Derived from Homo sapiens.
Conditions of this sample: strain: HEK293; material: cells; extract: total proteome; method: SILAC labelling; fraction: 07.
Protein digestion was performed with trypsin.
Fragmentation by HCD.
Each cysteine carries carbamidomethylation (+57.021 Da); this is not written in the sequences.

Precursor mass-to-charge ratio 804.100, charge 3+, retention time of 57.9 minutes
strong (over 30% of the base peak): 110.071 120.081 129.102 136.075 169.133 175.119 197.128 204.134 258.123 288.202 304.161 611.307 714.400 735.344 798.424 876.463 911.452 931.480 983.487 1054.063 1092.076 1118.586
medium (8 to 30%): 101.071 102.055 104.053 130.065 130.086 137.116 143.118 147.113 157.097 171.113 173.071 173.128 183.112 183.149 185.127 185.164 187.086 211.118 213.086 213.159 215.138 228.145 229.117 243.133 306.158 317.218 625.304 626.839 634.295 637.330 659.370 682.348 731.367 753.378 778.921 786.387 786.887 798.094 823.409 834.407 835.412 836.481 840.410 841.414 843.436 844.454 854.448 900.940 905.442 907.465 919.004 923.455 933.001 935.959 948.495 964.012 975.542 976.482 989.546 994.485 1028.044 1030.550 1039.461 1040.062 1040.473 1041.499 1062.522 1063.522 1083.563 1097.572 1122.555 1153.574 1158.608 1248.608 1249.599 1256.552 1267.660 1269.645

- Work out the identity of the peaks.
  m/z 175.119: y1
m/z 304.161: y2
m/z 659.370: y5
m/z 844.454: y7
m/z 931.480: y8
m/z 1030.550: y9
m/z 1158.608: y10
m/z 714.400: y12++
m/z 778.921: y13++
m/z 843.436: y14++
m/z 907.465: y15++
m/z 964.012: y16++
m/z 1028.044: y17++
m/z 1092.076: y18++
m/z 228.145: b2
m/z 854.448: b7
m/z 983.487: b8
m/z 626.839: b10++
m/z 876.463: b15++
m/z 933.001: b16++
m/z 989.546: b17++
m/z 1054.063: b18++
m/z 1118.586: b19++
m/z 1083.563: y18-NH3++
m/z 211.118: b2-NH3
m/z 798.094: parent-H2O+++
m/z 798.424: parent-NH3+++
m/z 101.071: Imm-Q
m/z 102.055: Imm-E

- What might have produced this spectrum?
  ARQQLQEELRQVSGQLLEER
Estimated confidence: high, 90%

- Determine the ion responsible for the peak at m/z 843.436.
  That's y14++ at m/z 843.436, in other words the last 14 residues (EELRQVSGQLLEER), charge 2+.